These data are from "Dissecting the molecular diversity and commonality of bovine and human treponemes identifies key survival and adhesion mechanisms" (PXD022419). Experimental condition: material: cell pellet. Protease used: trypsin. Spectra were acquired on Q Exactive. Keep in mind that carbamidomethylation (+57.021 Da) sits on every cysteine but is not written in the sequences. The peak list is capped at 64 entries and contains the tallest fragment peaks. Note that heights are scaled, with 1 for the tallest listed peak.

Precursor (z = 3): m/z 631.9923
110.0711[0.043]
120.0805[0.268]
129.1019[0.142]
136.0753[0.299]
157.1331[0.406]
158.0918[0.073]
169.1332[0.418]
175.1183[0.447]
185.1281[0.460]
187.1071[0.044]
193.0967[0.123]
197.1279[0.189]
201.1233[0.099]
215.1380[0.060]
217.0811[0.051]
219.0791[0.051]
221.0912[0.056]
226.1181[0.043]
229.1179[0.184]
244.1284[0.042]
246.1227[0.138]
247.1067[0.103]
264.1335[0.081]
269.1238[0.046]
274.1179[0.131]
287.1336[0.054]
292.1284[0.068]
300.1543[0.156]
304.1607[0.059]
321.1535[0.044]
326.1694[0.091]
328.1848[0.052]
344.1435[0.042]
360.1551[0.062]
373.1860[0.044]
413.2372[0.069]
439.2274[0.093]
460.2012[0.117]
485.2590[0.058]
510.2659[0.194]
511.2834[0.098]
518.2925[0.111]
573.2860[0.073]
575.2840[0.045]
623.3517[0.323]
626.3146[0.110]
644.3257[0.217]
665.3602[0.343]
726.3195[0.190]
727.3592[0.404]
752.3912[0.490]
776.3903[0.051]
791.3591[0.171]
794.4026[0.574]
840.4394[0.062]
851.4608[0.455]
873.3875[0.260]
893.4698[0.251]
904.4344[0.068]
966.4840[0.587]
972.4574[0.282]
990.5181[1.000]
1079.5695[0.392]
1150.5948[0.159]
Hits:
1) TDKDIAM[Oxidation]IPVEFTIER, very strong
Molecular formula: C83H136N20O28S | Calculated mass: 1892.9554 Da | Matched intensity: 40% | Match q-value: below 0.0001 | Precursor neutral mass: 1892.955 Da | Residues whose order the peaks leave open: T1-D2, K3-D4, T13-I14
Fragment ions:
immonium F	120.0805
y1-NH3	158.0918
y1	175.1183
b2	217.0811
y2-NH3	287.1336
internal DIA	300.1543
y2	304.1607
internal PVE	326.1694
b4	460.2012
y4	518.2925
b5	573.2860
p-NH3+++	626.3146
b6	644.3257
y5	665.3602
b7-CH4SO	727.3592
y6-H2O	776.3903
b7	791.3591
y6	794.4026
b8-CH4SO	840.4394
y7	893.4698
b8	904.4344
y8	990.5181
Likely interfering peptide: LALDVEIATYR/2 at m/z 632.35, with b2 185.1281, b4 413.2372, y3 439.2274, y4 510.2659, y5 623.3517, y6 752.3912, y7 851.4608, y8 966.4840, y9 1079.5695